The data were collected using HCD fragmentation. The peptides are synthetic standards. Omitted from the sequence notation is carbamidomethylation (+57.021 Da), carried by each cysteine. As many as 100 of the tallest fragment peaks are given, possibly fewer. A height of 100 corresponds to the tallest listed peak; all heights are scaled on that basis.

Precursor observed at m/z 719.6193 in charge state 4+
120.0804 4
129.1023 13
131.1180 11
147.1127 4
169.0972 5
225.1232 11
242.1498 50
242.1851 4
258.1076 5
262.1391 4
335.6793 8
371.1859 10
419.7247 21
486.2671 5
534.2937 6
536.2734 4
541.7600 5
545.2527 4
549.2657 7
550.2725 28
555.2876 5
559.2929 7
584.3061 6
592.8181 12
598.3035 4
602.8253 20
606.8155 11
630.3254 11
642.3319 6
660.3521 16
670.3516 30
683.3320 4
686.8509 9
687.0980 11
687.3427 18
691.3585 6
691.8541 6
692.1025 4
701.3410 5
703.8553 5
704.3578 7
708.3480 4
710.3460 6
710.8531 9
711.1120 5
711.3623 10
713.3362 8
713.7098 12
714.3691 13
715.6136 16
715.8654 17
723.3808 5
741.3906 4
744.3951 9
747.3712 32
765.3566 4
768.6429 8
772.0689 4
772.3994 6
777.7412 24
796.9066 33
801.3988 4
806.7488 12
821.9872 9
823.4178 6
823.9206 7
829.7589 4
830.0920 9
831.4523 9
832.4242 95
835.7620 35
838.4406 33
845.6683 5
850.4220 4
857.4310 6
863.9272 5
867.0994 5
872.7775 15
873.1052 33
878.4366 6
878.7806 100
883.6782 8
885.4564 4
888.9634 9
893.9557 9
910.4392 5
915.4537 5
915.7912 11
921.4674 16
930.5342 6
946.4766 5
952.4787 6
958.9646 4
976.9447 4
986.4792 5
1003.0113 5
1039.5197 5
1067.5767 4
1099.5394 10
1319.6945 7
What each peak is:
147.1127	y1
262.1391	y2
831.4523	y7
930.5342	y8
1067.5767	y9
534.2937	y9++
602.8253	y10++
703.8553	y12++
747.3712	y13++
796.9066	y14++
832.4242	y15++
555.2876	y15+++
888.9634	y16++
1003.0113	y18++
777.7412	y21+++
806.7488	y22+++
835.7620	y23+++
878.7806	y24+++
921.4674	y25+++
242.1498	b2
371.1859	b3
545.2527	b5
1099.5394	b10
550.2725	b10++
606.8155	b11++
642.3319	b12++
129.1023	y1-H2O
701.3410	y6-NH3
823.4178	y15-H2O++
823.9206	y15-NH3++
225.1232	b2-NH3
541.7600	b10-NH3++
598.3035	b11-NH3++
258.1076	internal QE
704.3578	y12++ isotope
Candidate: IQESSPTKNNIAVSSDHHVISQLQDK (prob. 0.99)
PTMs: none | Elemental formula: C121H199N37O44 | Intensity explained: 52% | Bonds covered: 17 of 25 | Precursor neutral mass: 2874.448 Da | Order taken from the database: P6-K8, S15-D16, I20-Q24